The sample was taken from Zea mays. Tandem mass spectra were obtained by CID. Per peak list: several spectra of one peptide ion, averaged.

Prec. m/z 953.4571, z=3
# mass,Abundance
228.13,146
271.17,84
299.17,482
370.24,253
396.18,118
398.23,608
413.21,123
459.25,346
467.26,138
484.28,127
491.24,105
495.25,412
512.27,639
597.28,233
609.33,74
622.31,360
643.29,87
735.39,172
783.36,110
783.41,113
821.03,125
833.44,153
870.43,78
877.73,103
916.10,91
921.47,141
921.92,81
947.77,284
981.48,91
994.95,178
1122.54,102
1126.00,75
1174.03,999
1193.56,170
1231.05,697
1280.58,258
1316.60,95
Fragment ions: y5+ 643.29, y9+ 981.48, y9++ 491.24, y11+ +PD 1193.56, y11++ 597.28, y18++ 994.95, y21++ +PNF 1174.03, y22++ +N 1231.05, y23++ +V 1280.58, y24+++ +A 877.73, b3+ +GGL 228.13, b4+ +A 299.17, b5+ +V 398.23, b6+ +N 512.27, b7+ +P 609.33, b9+ +NF 870.43, b6-NH3+ 495.25, a4+ 271.17, a5+ 370.24, a6+ 484.28, parent-NH3+++ 947.77
Sequences that fit:
1) GGLAVNPNFFVDFGTEPDGPALAHEMR | 0.90
PTMs: none
Calculated mass: 2857.3494 Da
Share of listed intensity explained: 72%
Cleavages seen: 9 of 26